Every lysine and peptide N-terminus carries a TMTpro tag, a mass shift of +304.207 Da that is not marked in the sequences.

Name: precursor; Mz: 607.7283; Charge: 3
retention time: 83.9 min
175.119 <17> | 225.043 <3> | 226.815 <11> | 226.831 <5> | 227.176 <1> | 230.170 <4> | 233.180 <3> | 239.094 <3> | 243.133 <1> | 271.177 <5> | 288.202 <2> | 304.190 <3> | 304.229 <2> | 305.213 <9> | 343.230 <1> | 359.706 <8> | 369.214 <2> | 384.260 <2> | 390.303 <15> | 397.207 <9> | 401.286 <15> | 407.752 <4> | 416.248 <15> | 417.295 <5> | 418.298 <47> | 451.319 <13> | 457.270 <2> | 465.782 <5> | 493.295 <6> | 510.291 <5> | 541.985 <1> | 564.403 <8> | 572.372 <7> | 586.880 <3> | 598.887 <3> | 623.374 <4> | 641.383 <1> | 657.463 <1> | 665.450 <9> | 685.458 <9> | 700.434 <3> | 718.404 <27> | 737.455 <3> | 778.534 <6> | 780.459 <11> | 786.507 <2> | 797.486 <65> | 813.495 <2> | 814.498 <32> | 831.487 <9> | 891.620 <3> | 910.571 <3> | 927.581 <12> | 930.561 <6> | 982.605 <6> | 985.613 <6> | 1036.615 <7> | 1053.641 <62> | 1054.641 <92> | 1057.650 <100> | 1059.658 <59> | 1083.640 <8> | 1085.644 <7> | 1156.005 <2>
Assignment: TSPQIVLITIK
Match probability: 90%
Other contenders: none
Mods: only the fixed ones | Formula: C72[13C]14H151N15[15N]4O22 | Precursor mass error: -0.1 ppm | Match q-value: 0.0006 | Measured neutral mass: 1820.163 Da
Ion assignments: 305.213 intact tag; 451.319 y1; 493.295 b2; 564.403 y2; 665.450 y3; 718.404 b4; 778.534 y4; 831.487 b5; 891.620 y5; 930.561 b6

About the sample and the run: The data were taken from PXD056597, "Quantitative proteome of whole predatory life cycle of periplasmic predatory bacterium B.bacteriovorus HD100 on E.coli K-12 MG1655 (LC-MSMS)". The sample derives from Bdellovibrio bacteriovorus HD100. Sample conditions: strain: HD100 and K-12 MG1655; material: cell pellet; genotype: wild type; medium: Ca/HEPES buffer. Proteins were proteolysed with trypsin. Spectra from Orbitrap Fusion Lumos.